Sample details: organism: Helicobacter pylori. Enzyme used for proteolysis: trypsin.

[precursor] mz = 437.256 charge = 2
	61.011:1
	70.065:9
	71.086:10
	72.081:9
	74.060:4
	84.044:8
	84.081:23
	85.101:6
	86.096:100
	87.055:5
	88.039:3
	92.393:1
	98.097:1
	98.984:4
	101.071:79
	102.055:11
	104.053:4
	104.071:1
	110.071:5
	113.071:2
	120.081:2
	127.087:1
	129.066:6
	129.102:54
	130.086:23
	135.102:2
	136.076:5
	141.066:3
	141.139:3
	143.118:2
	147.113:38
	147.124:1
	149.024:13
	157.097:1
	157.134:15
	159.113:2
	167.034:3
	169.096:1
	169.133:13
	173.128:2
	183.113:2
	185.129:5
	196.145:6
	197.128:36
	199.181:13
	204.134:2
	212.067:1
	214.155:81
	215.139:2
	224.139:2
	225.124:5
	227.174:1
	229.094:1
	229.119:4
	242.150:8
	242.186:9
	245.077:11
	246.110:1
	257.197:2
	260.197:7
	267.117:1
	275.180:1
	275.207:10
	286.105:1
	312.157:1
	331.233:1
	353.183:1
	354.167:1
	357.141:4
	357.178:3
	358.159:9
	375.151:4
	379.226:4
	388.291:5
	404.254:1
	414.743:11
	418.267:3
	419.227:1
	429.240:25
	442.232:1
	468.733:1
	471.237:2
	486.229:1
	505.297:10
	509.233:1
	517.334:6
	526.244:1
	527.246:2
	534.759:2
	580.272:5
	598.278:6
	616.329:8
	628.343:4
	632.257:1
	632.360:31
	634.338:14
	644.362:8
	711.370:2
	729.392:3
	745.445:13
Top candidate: [+57.0215]-ALDELKK
Probability correct: 75%
Other possibilities: [+57.0215]-AIDELKK, probability 10%
These differ only by I and L, which have the same mass.
Peak annotations for the leading candidate: 86.096 = L/I immonium, 214.155 = a2, 101.071 = a1, 129.102 = y1-H2O, 147.113 = y1, 632.360 = y5, 130.086 = y1-NH3, 84.081 = K-NH3 immonium, 745.445 = y6, 102.055 = E immonium, 245.077 = internal DE, 275.207 = y2, 358.159 = internal LDE, 242.186 = internal LK, 242.150 = b2, 84.044 = E-H2O immonium, 129.066 = b1, 517.334 = y4, 388.291 = y3, 229.119 = internal LD, 88.039 = D immonium, 357.178 = b3, 224.139 = b2-H2O, 257.197 = y2-H2O